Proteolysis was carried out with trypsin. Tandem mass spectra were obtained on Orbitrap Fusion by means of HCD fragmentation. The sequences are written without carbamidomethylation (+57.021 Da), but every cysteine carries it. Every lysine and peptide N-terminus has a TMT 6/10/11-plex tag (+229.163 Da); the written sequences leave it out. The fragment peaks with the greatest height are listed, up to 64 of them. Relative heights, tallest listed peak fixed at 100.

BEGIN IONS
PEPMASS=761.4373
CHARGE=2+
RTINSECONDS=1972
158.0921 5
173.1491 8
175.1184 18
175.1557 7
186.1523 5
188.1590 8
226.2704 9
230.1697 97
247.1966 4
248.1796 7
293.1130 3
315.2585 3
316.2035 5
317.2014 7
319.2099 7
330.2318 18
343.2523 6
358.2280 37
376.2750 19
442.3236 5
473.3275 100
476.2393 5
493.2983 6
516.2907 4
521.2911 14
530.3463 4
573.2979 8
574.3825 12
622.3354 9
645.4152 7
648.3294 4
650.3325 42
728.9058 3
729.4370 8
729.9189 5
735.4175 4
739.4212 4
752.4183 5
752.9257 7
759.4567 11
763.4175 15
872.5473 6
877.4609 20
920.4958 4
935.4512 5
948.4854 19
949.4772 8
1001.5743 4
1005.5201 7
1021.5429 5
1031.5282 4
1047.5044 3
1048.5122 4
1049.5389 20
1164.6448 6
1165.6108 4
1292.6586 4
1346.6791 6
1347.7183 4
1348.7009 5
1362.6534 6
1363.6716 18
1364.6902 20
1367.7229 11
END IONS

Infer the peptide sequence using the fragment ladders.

Precursor m/z = 761.4373, charge = 2+, neutral mass = 1520.860 Da.

We read the y series from the C-terminus, starting from water plus a proton (19.018):
y1 376.2750: +357.2572 = K(+229.16)
y2 473.3275: +97.0525 = P
y4 645.4152: +172.0877 = a gap, perhaps A + T
y5 759.4567: +114.0415 = N
y6 872.5473: +113.0906 = L/I
y7 1001.5743: +129.0270 = E
y8 1164.6448: +163.0705 = Y
Interval from the last y ion to the full peptide (MH+): 357.22 = Q with the terminal +229.16

b series (read from the N-terminus; start 1.007, a proton):
b1 358.2280: +357.2207 = Q with the terminal +229.16
b2 521.2911: +163.0631 = Y
b3 650.3325: +129.0414 = E
b4 763.4175: +113.0850 = L/I
b5 877.4609: +114.0434 = N
b7 1049.5389: +172.0780 = a gap, perhaps A + T
From: last b ion; to: whole peptide (MH+ - H2O); difference: 454.32 = a gap, perhaps K(+229.16) + P

Sequence with mass gaps: QYELN[172.0780 Da]PK. Each L may be isoleucine.

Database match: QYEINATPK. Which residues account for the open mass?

172.0780: AT, 172.085 by calculation
Total: 1520.860 Da calculated, 1520.860 Da from the precursor.

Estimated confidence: almost certain
Peak assignments: 230.1697 is whole tag; 293.1130 is internal YE; 330.2318 is a(1); 358.2280 is b(1); 376.2750 is y(1); 473.3275 is y(2); 493.2983 is a(2); 521.2911 is b(2); 622.3354 is a(3); 645.4152 is y(4); 650.3325 is b(3); 735.4175 is a(4); 752.9257 is parent-NH3++; 759.4567 is y(5); 763.4175 is b(4); 872.5473 is y(6); 877.4609 is b(5); 1001.5743 is y(7); 1021.5429 is a(7); 1031.5282 is b(7)-H2O; 1049.5389 is b(7); 1164.6448 is y(8)